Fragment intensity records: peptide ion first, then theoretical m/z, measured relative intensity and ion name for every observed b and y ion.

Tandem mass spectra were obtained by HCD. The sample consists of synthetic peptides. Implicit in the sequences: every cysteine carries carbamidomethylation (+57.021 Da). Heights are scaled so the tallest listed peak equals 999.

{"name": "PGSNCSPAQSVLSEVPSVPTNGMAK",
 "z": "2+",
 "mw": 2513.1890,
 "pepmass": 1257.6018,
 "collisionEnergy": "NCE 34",
 "data": {"1911.984": [43, "y19"],"1615.836": [56, "y16"],"1513.695": [88, "b15"],"1429.736": [62, "y14"],"1414.627": [74, "b14"],"1316.651": [109, "y13"],"1198.552": [89, "b12"],"1100.577": [69, "y11"],"1085.468": [56, "b11"],"1001.508": [676, "y10"],"986.400": [81, "b10"],"899.368": [69, "b9"],"817.424": [96, "y8"],"771.309": [59, "b8"],"718.355": [999, "y7"],"700.272": [33, "b7"],"621.302": [41, "y6"],"603.219": [77, "b6"],"520.255": [81, "y5"],"516.187": [70, "b5"],"406.212": [101, "y4"],"356.156": [49, "b4"],"349.190": [28, "y3"],"218.150": [31, "y2"]}}

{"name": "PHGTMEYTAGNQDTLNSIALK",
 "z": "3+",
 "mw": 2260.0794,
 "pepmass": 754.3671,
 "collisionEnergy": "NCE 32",
 "data": {"1616.701": [33, "b15"],"1445.759": [38, "y14"],"1344.712": [34, "y13"],"1273.675": [119, "y12"],"1159.484": [25, "b11"],"1102.610": [271, "y10"],"1082.521": [129, "y20++"],"1045.441": [359, "b10"],"988.419": [232, "b9"],"974.552": [663, "y9"],"917.382": [110, "b8"],"869.436": [38, "y16++"],"859.525": [286, "y8"],"816.334": [421, "b7"],"758.477": [412, "y7"],"752.312": [86, "b14++"],"723.383": [109, "y14++"],"672.859": [8, "y13++"],"653.271": [692, "b6"],"645.393": [667, "y6"],"644.275": [73, "b12++"],"637.341": [20, "y12++"],"580.245": [41, "b11++"],"531.350": [232, "y5"],"524.229": [212, "b5"],"523.224": [26, "b10++"],"494.713": [24, "b9++"],"459.195": [116, "b8++"],"444.318": [276, "y4"],"430.266": [44, "y8++"],"408.671": [182, "b7++"],"393.188": [180, "b4"],"331.234": [814, "y3"],"292.140": [50, "b3"],"260.197": [296, "y2"],"235.119": [447, "b2"],"147.113": [999, "y1"]}}

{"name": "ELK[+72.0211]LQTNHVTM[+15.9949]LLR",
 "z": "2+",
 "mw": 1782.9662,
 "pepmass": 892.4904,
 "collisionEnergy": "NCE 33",
 "data": {"1341.731": [258, "y11"],"1228.647": [291, "y10"],"1135.611": [70, "b9"],"1100.588": [315, "y9"],"999.540": [200, "y8"],"885.497": [167, "y7"],"771.427": [240, "y12++"],"748.439": [111, "y6"],"671.369": [84, "y11++"],"649.370": [276, "y5"],"614.827": [72, "y10++"],"556.334": [118, "b4"],"548.323": [97, "y4"],"443.252": [999, "y7++"],"443.250": [999, "b3"],"401.287": [104, "y3"],"288.203": [106, "y2"],"243.134": [80, "b2"],"175.119": [551, "y1"]}}

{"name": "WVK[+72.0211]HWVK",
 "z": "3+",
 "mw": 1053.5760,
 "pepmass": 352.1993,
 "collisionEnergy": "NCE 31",
 "data": {"809.409": [2, "b5"],"769.436": [298, "y5"],"623.330": [334, "b4"],"569.319": [683, "y4"],"486.271": [34, "b3"],"454.742": [77, "b6++"],"434.756": [999, "y6++"],"432.261": [521, "y3"],"405.208": [94, "b5++"],"385.221": [519, "y5++"],"312.169": [68, "b4++"],"286.155": [111, "b2"],"285.163": [137, "y4++"],"246.181": [303, "y2"],"216.634": [44, "y3++"],"147.113": [857, "y1"]}}

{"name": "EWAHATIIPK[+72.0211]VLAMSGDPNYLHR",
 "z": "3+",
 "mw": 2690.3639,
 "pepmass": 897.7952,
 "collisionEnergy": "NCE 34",
 "data": {"1472.731": [79, "y13"],"1373.663": [207, "y12"],"1318.715": [62, "b11"],"1260.579": [289, "y11"],"1219.647": [103, "b10"],"1189.542": [281, "y10"],"1058.501": [315, "y9"],"971.469": [140, "y8"],"922.478": [663, "b8"],"914.448": [40, "y7"],"809.394": [146, "b7"],"799.421": [999, "y6"],"702.368": [39, "y5"],"696.310": [101, "b6"],"659.861": [68, "b11++"],"610.327": [51, "b10++"],"595.262": [62, "b5"],"588.325": [44, "y4"],"529.754": [32, "y9++"],"524.225": [69, "b4"],"425.262": [41, "y3"],"400.214": [84, "y6++"],"387.166": [24, "b3"],"312.178": [84, "y2"],"175.119": [237, "y1"]}}

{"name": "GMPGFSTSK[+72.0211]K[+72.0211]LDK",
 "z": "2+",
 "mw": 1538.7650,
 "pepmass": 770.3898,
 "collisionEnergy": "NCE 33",
 "data": {"1351.710": [176, "y11"],"1278.640": [223, "b11"],"1254.658": [550, "y10"],"1197.636": [295, "y9"],"1165.556": [50, "b10"],"1050.568": [673, "y8"],"963.536": [370, "y7"],"862.488": [276, "y6"],"775.456": [151, "y5"],"676.359": [999, "y11++"],"599.322": [36, "y9++"],"575.340": [184, "y4"],"375.224": [130, "y3"],"262.140": [205, "y2"],"189.069": [40, "b2"],"147.113": [245, "y1"]}}

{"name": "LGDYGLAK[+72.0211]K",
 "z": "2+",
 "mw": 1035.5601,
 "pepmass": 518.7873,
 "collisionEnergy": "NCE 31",
 "data": {"923.483": [776, "y8"],"890.462": [4, "b8"],"866.462": [374, "y7"],"751.435": [497, "y6"],"619.309": [16, "b6"],"588.372": [999, "y5"],"531.350": [157, "y4"],"506.225": [63, "b5"],"462.245": [24, "y8++"],"449.203": [56, "b4"],"418.266": [522, "y3"],"376.221": [75, "y6++"],"347.229": [453, "y2"],"286.140": [815, "b3"],"171.113": [468, "b2"],"147.113": [348, "y1"]}}

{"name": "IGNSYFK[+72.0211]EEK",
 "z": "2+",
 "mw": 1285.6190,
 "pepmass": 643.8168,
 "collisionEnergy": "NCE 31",
 "data": {"1173.542": [999, "y9"],"1140.521": [12, "b9"],"1116.521": [360, "y8"],"1011.478": [6, "b8"],"1002.478": [519, "y7"],"915.446": [575, "y6"],"882.436": [2, "b7"],"752.383": [931, "y5"],"682.320": [21, "b6"],"605.314": [461, "y4"],"570.764": [4, "b9++"],"558.764": [14, "y8++"],"535.251": [36, "b5"],"501.743": [41, "y7++"],"458.227": [65, "y6++"],"405.198": [258, "y3"],"376.695": [26, "y5++"],"372.188": [127, "b4"],"285.156": [311, "b3"],"276.155": [194, "y2"],"171.113": [589, "b2"],"147.113": [257, "y1"]}}

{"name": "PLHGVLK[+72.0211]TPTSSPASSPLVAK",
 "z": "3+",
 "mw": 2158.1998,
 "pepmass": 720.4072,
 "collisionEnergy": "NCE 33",
 "data": {"1342.721": [24, "y14"],"1290.705": [49, "b12"],"1241.674": [186, "y13"],"1203.673": [23, "b11"],"1144.621": [85, "y12"],"1043.573": [332, "y11"],"956.541": [238, "y10"],"918.541": [479, "b8"],"869.509": [999, "y9"],"865.460": [29, "b17++"],"817.493": [399, "b7"],"772.456": [230, "y8"],"701.419": [311, "y7"],"621.340": [31, "y13++"],"617.377": [344, "b6"],"614.387": [113, "y6"],"558.824": [45, "b10++"],"527.355": [394, "y5"],"508.300": [27, "b9++"],"504.293": [303, "b5"],"459.774": [157, "b8++"],"435.258": [365, "y9++"],"409.250": [133, "b7++"],"405.224": [84, "b4"],"348.203": [113, "b3"],"317.218": [72, "y3"],"218.150": [118, "y2"],"211.144": [63, "b2"],"147.113": [146, "y1"]}}

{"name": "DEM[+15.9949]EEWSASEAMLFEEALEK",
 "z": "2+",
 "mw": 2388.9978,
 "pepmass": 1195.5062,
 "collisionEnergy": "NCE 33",
 "data": {"1740.815": [326, "y15"],"1554.736": [643, "y14"],"1467.704": [312, "y13"],"1396.667": [853, "y12"],"1309.634": [433, "y11"],"1180.592": [376, "y10"],"1109.555": [604, "y9"],"978.514": [585, "y8"],"923.309": [161, "b7"],"865.430": [779, "y7"],"836.277": [187, "b6"],"718.362": [541, "y6"],"650.197": [600, "b5"],"589.319": [618, "y5"],"521.155": [802, "b4"],"460.277": [440, "y4"],"392.112": [999, "b3"],"389.239": [461, "y3"],"276.155": [243, "y2"],"245.077": [434, "b2"],"147.113": [339, "y1"]}}